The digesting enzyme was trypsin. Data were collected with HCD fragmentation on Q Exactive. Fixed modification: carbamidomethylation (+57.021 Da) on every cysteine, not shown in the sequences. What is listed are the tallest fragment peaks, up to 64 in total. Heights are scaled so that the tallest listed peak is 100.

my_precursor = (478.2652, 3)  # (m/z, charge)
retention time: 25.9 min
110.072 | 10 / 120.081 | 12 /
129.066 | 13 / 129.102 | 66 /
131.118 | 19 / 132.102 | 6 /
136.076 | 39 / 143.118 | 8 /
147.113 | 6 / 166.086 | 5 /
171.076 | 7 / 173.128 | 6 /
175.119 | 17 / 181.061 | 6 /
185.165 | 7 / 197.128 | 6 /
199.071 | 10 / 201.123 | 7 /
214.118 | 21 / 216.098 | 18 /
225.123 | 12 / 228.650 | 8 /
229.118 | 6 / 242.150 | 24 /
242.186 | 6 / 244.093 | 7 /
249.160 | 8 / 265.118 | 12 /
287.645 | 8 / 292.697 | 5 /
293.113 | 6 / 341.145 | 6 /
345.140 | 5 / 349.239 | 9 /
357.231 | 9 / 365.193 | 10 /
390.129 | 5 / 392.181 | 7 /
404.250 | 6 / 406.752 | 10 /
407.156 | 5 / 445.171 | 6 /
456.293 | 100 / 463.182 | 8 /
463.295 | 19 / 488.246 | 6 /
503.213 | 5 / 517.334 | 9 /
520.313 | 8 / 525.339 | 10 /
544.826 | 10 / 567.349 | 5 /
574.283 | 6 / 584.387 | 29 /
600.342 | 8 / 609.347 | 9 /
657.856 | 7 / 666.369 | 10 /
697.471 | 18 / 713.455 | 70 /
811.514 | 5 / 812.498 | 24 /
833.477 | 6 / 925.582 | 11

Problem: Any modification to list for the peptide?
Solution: Yes, the following: deamidation on N6.

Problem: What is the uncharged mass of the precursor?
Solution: From (m/z − 1.00728) × 3 we get 1431.774 Da.

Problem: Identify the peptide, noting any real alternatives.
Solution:
- TNEYLN[+0.9840]IKPAIR [99%]

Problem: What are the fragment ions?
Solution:
  175.12 y1
  456.29 y4
  228.65 y4^2
  584.39 y5
  292.70 y5^2
  697.47 y6
  349.24 y6^2
  812.50 y7
  406.75 y7^2
  925.58 y8
  463.30 y8^2
  544.83 y9^2
  609.35 y10^2
  666.37 y11^2
  216.10 b2
  345.14 b3
  600.34 y10-H2O^2
  657.86 y11-NH3^2
  199.07 b2-NH3
  201.12 int(LN[+0.9840]-CO)
  229.12 int(LN[+0.9840])
  242.19 int(IK)
  244.09 int(NE)
  265.12 int(EY-CO)
  293.11 int(EY)
  392.18 int(YLN[+0.9840])
  407.16 int(NEY)
  136.08 imm Y

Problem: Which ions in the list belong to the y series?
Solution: y1, y4, y5, y6, y7, y8, y9, y10 and y11.

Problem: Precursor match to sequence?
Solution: The theoretical m/z is 478.2647, which gives an error of +1.1 ppm.